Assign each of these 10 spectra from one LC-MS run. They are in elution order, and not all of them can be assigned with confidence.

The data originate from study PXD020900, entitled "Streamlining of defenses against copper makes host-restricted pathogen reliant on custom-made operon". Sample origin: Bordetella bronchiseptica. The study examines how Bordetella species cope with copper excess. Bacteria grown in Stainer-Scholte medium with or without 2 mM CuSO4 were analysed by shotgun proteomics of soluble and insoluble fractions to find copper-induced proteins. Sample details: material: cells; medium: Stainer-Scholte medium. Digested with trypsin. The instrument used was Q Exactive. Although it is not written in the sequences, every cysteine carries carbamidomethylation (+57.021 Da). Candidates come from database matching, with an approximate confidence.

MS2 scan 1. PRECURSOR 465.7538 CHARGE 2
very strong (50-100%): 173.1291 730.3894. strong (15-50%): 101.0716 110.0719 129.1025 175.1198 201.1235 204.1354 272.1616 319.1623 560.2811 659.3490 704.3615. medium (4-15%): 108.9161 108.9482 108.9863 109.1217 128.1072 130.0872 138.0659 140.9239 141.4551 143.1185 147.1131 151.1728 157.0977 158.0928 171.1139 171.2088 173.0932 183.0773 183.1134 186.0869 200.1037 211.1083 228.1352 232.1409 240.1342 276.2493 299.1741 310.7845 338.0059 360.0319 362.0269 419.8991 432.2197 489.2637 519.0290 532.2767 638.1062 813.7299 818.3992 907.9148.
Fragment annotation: 175.12 [y1 +R]; 232.14 [y2 +G]; 432.22 [y4 +AE]; 560.28 [y5 +Q]; 659.35 [y6 +V]; 730.39 [y7 +A]; 201.12 [b2 +TV]; 272.16 [b3 +A]; 158.09 [y1-NH3]; 183.11 [b2-H2O]; 173.13 [a2]; 143.12 [internal VA-CO]; 171.11 [internal VA]; 200.10 [internal QA]; 228.14 [internal VQ]; 299.17 [internal AVQ]; 101.07 [Imm-Q]
Matches:
  TVAVQAEGR, probability 99%

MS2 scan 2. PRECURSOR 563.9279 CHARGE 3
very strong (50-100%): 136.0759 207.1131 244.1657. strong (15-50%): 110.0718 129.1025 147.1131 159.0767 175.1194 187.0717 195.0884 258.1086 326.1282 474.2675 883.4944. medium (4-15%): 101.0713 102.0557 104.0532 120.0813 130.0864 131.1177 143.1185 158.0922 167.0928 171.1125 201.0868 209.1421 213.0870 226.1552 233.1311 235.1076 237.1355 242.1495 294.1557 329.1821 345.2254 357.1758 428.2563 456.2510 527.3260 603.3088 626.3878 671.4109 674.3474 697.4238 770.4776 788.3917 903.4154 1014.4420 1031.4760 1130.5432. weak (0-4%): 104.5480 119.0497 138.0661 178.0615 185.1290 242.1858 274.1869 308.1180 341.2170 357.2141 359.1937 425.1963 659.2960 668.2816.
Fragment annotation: 175.12 [y1 +R]; 274.19 [y2 +V]; 345.23 [y3 +A]; 474.27 [y4 +E]; 603.31 [y5 +E]; 674.35 [y6 +A]; 788.39 [y7 +N]; 903.42 [y8 +D]; 1031.48 [y9 +Q]; 1130.54 [y10 +V]; 235.11 [b2 +AY]; 659.30 [b6]; 158.09 [y1-NH3]; 456.25 [y4-H2O]; 1014.44 [y9-NH3]; 207.11 [a2]; 143.12 [internal AV-CO]; 167.09 [internal GH-CO]; 171.11 [internal AV]; 195.09 [internal GH]; 201.09 [internal AE]; 237.14 [internal HV]; 294.16 [internal GHV]; 326.13 [internal MGH]; 425.20 [internal MGHV]; 101.07 [Imm-Q]; 102.06 [Imm-E]; 104.05 [Imm-M]; 110.07 [Imm-H]; 136.08 [Imm-Y]
Matches:
  AYMGHVQDNAEEAVR, probability 99%
Probably co-isolated: DAAVVALKDPK/2 at m/z 563.83, with 147.11 [y1]; 187.07 [b2]; 244.17 [y2]; 258.11 [b3]; 357.18 [b4]; 359.19 [y3]; 671.41 [y6]; 770.48 [y7]; 883.49 [b9]

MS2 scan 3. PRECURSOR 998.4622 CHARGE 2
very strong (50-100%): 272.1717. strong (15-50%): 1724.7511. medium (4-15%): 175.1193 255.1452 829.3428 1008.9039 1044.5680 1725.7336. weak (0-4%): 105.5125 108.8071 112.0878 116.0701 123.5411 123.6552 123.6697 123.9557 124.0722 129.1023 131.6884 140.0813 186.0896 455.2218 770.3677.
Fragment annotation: 175.12 [y1 +R]; 272.17 [y2 +P]; 829.34 [b8]; 1724.75 [b16]; 255.15 [y2-NH3]; 112.09 [Imm-R-NH3]
Matches:
  DSRPGSNDLSTDLNHDPR, probability 60%

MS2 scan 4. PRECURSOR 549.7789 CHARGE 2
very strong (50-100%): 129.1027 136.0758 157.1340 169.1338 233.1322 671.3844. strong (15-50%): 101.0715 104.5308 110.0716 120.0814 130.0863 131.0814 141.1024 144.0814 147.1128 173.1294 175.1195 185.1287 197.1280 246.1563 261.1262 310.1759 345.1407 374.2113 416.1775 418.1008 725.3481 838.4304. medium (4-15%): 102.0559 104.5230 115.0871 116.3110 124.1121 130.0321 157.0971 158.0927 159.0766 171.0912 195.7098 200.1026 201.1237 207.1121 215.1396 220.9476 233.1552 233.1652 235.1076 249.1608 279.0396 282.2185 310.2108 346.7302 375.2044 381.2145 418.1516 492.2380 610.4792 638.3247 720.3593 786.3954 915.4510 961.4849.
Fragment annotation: 147.11 [y1 +K]; 310.18 [y2 +Y]; 381.21 [y3 +A]; 725.35 [y6 +SEQ]; 838.43 [y7 +L]; 261.13 [b2 +M(+15.99)L]; 374.21 [b3 +L]; 129.10 [y1-H2O]; 130.09 [y1-NH3]; 197.13 [b2-CH4SO]; 310.21 [b3-CH4SO]; 233.13 [a2]; 345.14 [internal SEQ]; 416.18 [internal SEQA]; 101.07 [Imm-Q]; 102.06 [Imm-E]; 136.08 [Imm-Y]
Matches:
  M(+15.99)LLSEQAYK, probability 99%

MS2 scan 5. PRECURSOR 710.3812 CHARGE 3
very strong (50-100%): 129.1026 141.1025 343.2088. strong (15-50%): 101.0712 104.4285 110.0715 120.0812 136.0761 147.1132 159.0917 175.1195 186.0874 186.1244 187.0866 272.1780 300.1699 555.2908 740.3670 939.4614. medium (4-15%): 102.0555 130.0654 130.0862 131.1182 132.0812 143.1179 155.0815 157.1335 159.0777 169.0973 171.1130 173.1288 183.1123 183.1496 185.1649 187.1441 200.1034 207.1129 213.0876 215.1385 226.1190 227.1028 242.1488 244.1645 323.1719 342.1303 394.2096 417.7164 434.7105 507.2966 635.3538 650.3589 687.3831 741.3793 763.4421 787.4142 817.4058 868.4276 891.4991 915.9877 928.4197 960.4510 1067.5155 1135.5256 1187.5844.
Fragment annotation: 175.12 [y1 +R]; 343.21 [y3 +PA]; 555.29 [y5 +PD]; 740.37 [y7 +GQ]; 868.43 [y8 +Q]; 434.71 [y8 2+]; 939.46 [y9 +A]; 1067.52 [y10 +Q]; 787.41 [y16 2+]; 300.17 [b2 +LW]; 635.35 [b6-H2O]; 272.18 [a2]; 226.12 [internal GPA]; 323.17 [internal PGPA]; 394.21 [internal PGPAA]; 101.07 [Imm-Q]; 159.09 [Imm-W]
Matches:
  LWAGKPGPAALQAQGQPDPAR, probability 90%

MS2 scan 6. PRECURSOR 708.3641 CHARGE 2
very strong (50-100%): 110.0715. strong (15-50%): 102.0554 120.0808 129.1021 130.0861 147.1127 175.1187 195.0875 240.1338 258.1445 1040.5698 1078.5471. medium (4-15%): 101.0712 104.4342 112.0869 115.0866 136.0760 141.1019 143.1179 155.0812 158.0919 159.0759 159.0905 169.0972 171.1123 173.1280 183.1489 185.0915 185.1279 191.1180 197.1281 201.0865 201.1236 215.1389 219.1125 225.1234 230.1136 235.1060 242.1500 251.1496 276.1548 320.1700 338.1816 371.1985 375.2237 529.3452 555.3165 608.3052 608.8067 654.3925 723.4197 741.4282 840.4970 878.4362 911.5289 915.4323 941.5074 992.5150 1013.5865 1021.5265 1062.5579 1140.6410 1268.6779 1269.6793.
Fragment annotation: 175.12 [y1 +R]; 529.35 [y4 +IQL]; 1021.53 [y8]; 1078.55 [y9 +G]; 608.31 [y10 2+ +H]; 201.12 [b2 +SL]; 338.18 [b3 +H]; 158.09 [y1-NH3]; 320.17 [b3-H2O]; 173.13 [a2]; 101.07 [Imm-Q]; 102.06 [Imm-E]; 110.07 [Imm-H]; 112.09 [Imm-R-NH3]; 120.08 [Imm-F]; 608.81 [y10 2+ iso1]
Matches:
  SLHGSEFEIQLR, probability 90%
Probably co-isolated: RVDLAVSVAEVEK/2 at m/z 707.90, with 147.11 [y1]; 276.15 [y2]; 375.22 [y3]; 654.39 [b6]; 741.43 [b7]; 840.50 [b8]; 911.53 [b9]; 1040.57 [b10]; 1268.68 [b12]

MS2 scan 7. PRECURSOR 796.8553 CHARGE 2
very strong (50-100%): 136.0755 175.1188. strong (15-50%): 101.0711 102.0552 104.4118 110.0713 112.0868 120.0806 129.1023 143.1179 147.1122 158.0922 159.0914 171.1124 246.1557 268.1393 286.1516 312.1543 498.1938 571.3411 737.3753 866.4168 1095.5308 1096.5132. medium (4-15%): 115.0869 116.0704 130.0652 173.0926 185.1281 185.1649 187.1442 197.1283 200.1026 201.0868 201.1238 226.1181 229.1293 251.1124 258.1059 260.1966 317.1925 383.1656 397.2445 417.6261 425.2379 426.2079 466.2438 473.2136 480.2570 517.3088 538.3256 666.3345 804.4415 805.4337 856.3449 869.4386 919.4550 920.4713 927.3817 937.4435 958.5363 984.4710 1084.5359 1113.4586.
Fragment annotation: 175.12 [y1 +R]; 246.16 [y2 +A]; 317.19 [y3 +A]; 480.26 [y4 +Y]; 666.33 [y5 +W]; 737.38 [y6 +A]; 866.42 [y7 +E]; 937.44 [y8 +A]; 1095.53 [y10 +GT]; 268.14 [b2 +(-17.03)-QR]; 383.17 [b3 +D]; 498.19 [b4 +D]; 856.34 [b8]; 927.38 [b9 +A]; 1113.46 [b10 +W]; 158.09 [y1-NH3]; 229.13 [y2-NH3]; 919.46 [y8-H2O]; 251.11 [b2-NH3]; 173.09 [internal TA]; 201.09 [internal AE]; 101.07 [Imm-Q]; 102.06 [Imm-E]; 112.09 [Imm-R-NH3]; 136.08 [Imm-Y]; 159.09 [Imm-W]
Matches:
  (-17.03)-QRDDGTAEAWYAAR, probability 99%

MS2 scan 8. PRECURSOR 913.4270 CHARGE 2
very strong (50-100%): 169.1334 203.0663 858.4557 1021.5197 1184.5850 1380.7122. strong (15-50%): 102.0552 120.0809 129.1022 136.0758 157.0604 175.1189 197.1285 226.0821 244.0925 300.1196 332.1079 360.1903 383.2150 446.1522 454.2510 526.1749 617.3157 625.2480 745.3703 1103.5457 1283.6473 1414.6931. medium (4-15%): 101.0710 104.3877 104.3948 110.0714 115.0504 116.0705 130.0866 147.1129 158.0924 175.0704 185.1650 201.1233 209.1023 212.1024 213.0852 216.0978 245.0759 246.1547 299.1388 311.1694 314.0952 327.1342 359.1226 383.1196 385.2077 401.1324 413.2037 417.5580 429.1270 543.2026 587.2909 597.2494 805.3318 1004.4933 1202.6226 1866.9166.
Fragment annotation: 175.12 [y1 +R]; 246.15 [y2 +A]; 383.22 [y3 +H]; 454.25 [y4 +A]; 617.32 [y5 +Y]; 745.37 [y6 +Q]; 858.46 [y7 +I]; 1021.52 [y8 +Y]; 1184.59 [y9 +Y]; 1283.65 [y10 +V]; 1380.71 [y11 +P]; 203.07 [b2 +SD]; 332.11 [b3 +E]; 446.15 [b4 +N]; 543.20 [b5 +P]; 805.33 [b7 +VY]; 158.09 [y1-NH3]; 1004.49 [y8-NH3]; 314.10 [b3-H2O]; 429.13 [b4-NH3]; 526.17 [b5-NH3]; 625.25 [b6-NH3]; 175.07 [a2]; 169.13 [internal PV-CO]; 197.13 [internal PV]; 209.10 [internal AH]; 212.10 [internal NP]; 216.10 [internal EN-CO]; 226.08 [internal EN-H2O]; 244.09 [internal EN]; 245.08 [internal DE]; 299.14 [internal YY-CO]; 311.17 [internal NPV]; 327.13 [internal YY]; 360.19 [internal PVY]; 101.07 [Imm-Q]; 102.06 [Imm-E]; 110.07 [Imm-H]; 136.08 [Imm-Y]
Matches:
  SDENPVYYIQYAHAR, probability 99%

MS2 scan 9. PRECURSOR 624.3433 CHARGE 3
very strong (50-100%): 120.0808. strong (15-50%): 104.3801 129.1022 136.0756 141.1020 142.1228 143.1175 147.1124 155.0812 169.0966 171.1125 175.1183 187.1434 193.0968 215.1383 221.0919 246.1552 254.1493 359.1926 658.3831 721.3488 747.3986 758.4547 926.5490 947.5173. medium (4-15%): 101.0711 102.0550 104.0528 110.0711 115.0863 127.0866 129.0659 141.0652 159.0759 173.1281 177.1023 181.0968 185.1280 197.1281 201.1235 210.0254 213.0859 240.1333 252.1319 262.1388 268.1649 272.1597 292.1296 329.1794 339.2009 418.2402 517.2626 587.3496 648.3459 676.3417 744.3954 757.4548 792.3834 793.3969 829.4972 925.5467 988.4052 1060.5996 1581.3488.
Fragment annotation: 147.11 [y1 +K]; 262.14 [y2 +D]; 418.24 [y3 +R]; 747.40 [y6 +TID]; 947.52 [y8 +SL]; 1060.60 [y9 +L]; 215.14 [b2 +IT]; 272.16 [b3 +G]; 129.10 [y1-H2O]; 197.13 [b2-H2O]; 254.15 [b3-H2O]; 187.14 [a2]; 101.07 [Imm-Q]
Matches:
  ITGLGPGSQLSLTIDRDK, probability 90%

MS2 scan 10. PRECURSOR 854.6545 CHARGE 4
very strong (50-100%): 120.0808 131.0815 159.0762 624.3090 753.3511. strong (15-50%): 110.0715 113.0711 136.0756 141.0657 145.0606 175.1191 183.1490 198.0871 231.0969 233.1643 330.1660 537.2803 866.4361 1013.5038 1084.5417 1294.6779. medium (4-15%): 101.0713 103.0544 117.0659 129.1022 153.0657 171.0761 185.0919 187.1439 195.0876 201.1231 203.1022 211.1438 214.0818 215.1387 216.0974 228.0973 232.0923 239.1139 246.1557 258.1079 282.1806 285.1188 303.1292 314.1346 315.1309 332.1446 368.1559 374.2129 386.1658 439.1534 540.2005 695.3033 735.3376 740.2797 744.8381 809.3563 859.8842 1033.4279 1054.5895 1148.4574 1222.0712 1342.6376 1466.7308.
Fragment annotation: 175.12 [y1 +R]; 246.16 [y2 +A]; 374.21 [y3 +Q]; 537.28 [y4 +Y]; 624.31 [y5 +S]; 753.35 [y6 +E]; 866.44 [y7 +I]; 1013.50 [y8 +F]; 1084.54 [y9 +A]; 1294.68 [y11 +PL]; 1466.73 [y13 +GD]; 159.08 [b2 +AS]; 216.10 [b3 +G]; 303.13 [b4 +S]; 735.34 [y6-H2O]; 141.07 [b2-H2O]; 198.09 [b3-H2O]; 285.12 [b4-H2O]; 386.17 [b5-H2O]; 131.08 [a2]; 117.07 [internal SG-CO]; 145.06 [internal SG]; 183.15 [internal PL-CO]; 185.09 [internal TT-H2O]; 195.09 [internal GH]; 203.10 [internal TT]; 211.14 [internal PL]; 214.08 [internal SGS-H2O]; 231.10 [internal TE]; 232.09 [internal SGS]; 239.11 [internal TH]; 282.18 [internal PLA]; 314.13 [internal TTE-H2O]; 330.17 [internal TEV]; 332.14 [internal TTE]; 368.16 [internal ETH]; 439.15 [internal HEGD]; 101.07 [Imm-Q]; 110.07 [Imm-H]; 120.08 [Imm-F]; 136.08 [Imm-Y]
Matches:
  ASGSTTEVLQDGHVAETHEGDPLAFIESYQAR, probability 90%